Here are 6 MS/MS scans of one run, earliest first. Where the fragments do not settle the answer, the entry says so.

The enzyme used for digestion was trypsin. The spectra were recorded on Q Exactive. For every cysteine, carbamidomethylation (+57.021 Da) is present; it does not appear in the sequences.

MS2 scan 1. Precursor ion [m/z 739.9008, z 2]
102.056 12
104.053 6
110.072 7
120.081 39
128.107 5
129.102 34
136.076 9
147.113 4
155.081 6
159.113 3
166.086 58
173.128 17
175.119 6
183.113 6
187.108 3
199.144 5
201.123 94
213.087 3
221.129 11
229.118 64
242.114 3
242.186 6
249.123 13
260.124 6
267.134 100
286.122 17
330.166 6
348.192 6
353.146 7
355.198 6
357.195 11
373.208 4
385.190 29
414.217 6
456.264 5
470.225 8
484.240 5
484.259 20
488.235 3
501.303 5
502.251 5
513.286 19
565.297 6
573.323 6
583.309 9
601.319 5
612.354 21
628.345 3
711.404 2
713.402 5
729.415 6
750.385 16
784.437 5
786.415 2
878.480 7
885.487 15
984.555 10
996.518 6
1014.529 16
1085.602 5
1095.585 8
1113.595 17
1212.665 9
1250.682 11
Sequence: VETGTLKPGMVVTF [0.99]
Peak identities: 102.056 = imm E, 104.053 = imm M, 120.081 = imm F, 155.081 = internal PG, 166.086 = y1, 199.144 = internal VV, 201.123 = a2, 229.118 = b2, 242.114 = internal TGT-H2O, 242.186 = internal LK, 249.123 = y2-H2O, 260.124 = internal TGT, 267.134 = y2, 286.122 = internal PGM, 330.166 = b3, 348.192 = y3-H2O, 373.208 = internal TGTL, 385.190 = internal PGMV, 414.217 = internal KPGM, 470.225 = b5-H2O, 484.259 = internal PGMVV, 488.235 = b5, 573.323 = a6, 583.309 = b6-H2O, 601.319 = b6, 711.404 = b7-H2O, 729.415 = b7, 750.385 = y7, 878.480 = y8, 996.518 = b10-H2O, 1014.529 = b10, 1085.602 = a11, 1095.585 = b11-H2O, 1113.595 = b11, 1212.665 = b12, 1250.682 = y12

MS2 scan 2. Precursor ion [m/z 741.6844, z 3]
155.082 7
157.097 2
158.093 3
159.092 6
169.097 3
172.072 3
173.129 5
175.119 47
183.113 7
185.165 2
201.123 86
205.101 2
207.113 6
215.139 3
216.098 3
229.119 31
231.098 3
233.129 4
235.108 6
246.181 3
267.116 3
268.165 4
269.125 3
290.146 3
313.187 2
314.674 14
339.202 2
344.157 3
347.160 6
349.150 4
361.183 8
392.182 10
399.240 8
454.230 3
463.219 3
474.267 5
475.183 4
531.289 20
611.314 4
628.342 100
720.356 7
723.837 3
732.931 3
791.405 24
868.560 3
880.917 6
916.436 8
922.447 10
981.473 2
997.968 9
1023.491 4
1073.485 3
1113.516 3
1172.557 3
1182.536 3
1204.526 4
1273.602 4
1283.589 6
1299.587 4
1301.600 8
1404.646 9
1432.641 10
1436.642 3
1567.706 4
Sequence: not identified

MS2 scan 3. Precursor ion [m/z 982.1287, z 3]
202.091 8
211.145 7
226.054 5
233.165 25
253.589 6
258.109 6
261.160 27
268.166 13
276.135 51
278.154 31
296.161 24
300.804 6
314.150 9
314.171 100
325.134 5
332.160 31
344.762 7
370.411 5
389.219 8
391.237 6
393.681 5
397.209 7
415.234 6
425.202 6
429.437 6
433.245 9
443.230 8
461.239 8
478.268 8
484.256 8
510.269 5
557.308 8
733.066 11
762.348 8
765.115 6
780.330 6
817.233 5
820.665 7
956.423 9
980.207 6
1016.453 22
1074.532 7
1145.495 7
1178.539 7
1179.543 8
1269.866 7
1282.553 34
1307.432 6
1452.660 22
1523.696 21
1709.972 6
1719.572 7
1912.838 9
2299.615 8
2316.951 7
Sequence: EALFQPSFLGMEAAGIHETCYNSIMK [0.90]
Peak identities: 233.165 = internal LF-CO, 261.160 = internal LF, 276.135 = internal FQ, 278.154 = y2, 296.161 = b3-H2O, 314.150 = internal PSF-H2O, 314.171 = b3, 332.160 = internal PSF, 389.219 = internal LFQ, 391.237 = y3, 433.245 = a4, 443.230 = b4-H2O, 461.239 = b4, 478.268 = y4, 762.348 = y13^2, 956.423 = y17^2, 1016.453 = y8, 1145.495 = y9, 1178.539 = y21^2, 1282.553 = y10, 1452.660 = y12, 1523.696 = y13

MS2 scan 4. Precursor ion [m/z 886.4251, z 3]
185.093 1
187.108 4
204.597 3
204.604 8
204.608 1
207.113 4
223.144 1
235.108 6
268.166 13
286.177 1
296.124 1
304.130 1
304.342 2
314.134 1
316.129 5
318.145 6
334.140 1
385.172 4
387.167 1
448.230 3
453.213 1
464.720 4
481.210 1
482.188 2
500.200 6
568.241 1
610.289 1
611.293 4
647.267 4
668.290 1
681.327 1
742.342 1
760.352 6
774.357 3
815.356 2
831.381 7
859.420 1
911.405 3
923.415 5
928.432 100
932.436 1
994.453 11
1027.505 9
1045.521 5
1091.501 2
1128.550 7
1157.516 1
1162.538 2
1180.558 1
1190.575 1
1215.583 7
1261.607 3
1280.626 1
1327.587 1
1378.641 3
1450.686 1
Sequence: VSVP(+15.99)AEADFLYAYSTVPGYYSWR [0.70]; else something else [0.30]
Peak identities: 185.093 = internal P(+15.99)A, 187.108 = b2, 207.113 = internal YA-CO, 235.108 = internal YA, 268.166 = b3-H2O, 286.177 = b3, 296.124 = internal P(+15.99)AE-H2O, 314.134 = internal P(+15.99)AE, 318.145 = internal PGY, 334.140 = internal ADF, 385.172 = internal P(+15.99)AEA, 448.230 = y3, 464.720 = y7^2, 481.210 = internal PGYY, 500.200 = internal P(+15.99)AEAD, 568.241 = internal PGYYS, 611.293 = y4, 647.267 = internal P(+15.99)AEADF, 774.357 = y5, 831.381 = y6, 911.405 = y7-NH3, 928.432 = y7, 932.436 = b9, 1027.505 = y8, 1045.521 = b10, 1128.550 = y9, 1190.575 = b11-H2O, 1215.583 = y10, 1261.607 = b12-H2O, 1378.641 = y11

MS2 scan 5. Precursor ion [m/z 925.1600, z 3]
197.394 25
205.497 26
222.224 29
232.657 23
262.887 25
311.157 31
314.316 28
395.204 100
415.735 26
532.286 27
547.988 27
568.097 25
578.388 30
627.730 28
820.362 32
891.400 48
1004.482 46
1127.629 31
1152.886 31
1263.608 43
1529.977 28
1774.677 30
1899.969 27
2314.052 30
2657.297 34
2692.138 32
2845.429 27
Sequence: TVVAAAVTLGIPTPAFSTALAFYDGYR via the M+1 peak [0.60]; else something else [0.40]
Peak identities: 395.204 = y3, 820.362 = y6, 891.400 = y7, 1004.482 = y8, 1263.608 = y11

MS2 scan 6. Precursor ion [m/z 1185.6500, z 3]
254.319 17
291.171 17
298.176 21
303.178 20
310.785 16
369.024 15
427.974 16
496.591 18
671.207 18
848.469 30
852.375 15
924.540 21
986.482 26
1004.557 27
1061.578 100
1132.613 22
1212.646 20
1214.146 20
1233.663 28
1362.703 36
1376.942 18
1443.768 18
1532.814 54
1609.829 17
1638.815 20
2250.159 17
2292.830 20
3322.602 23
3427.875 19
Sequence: GDKSEAVADLLLLDVAPLSLGIETAGGVMTSLIQR via the M+2 peak [0.90]
Peak identities: 298.176 = internal PLS, 303.178 = y2, 848.469 = y7, 986.482 = b10, 1004.557 = y9, 1061.578 = y10, 1132.613 = y11, 1212.646 = b12, 1233.663 = y12, 1362.703 = y13, 1532.814 = y15